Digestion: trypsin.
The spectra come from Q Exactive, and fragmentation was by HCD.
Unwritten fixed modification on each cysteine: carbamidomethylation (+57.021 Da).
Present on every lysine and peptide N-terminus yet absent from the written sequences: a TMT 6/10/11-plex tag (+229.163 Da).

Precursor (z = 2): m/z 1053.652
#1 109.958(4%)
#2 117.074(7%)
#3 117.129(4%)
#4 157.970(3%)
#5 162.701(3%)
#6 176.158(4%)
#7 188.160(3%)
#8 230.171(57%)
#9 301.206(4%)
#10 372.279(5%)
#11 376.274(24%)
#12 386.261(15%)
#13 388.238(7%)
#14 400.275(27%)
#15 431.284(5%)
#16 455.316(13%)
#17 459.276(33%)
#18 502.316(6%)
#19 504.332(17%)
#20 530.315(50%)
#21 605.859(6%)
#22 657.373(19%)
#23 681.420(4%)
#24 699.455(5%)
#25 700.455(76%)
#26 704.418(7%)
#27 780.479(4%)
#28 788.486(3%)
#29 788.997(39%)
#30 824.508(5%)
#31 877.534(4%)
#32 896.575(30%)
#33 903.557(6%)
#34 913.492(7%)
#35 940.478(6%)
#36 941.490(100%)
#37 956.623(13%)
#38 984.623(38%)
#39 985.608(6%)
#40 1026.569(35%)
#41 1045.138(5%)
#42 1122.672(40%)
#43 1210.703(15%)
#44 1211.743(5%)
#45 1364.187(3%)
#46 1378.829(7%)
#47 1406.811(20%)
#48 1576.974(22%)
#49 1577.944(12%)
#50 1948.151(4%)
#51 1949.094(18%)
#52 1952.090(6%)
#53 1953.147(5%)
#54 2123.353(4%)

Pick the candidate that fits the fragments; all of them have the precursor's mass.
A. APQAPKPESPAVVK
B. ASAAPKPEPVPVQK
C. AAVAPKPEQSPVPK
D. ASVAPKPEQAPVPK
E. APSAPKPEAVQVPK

B fits best.

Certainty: 99%
Fragment ions: 376.274 is y1, 504.332 is y2, 700.455 is y4, 896.575 is y6, 1122.672 is y8, 1576.974 is y10, 788.997 is y10++, 824.508 is y11++, 903.557 is y13++, 301.206 is b1, 388.238 is b2, 459.276 is b3, 530.315 is b4, 984.623 is b6, 1210.703 is b8, 605.859 is b8++, 780.479 is y10-NH3++, 431.284 is a3, 502.316 is a4, 956.623 is a6, 1045.138 is precursor-NH3++, 455.316 is internal-PK, 877.534 is internal-PKPEPV, 230.171 is whole tag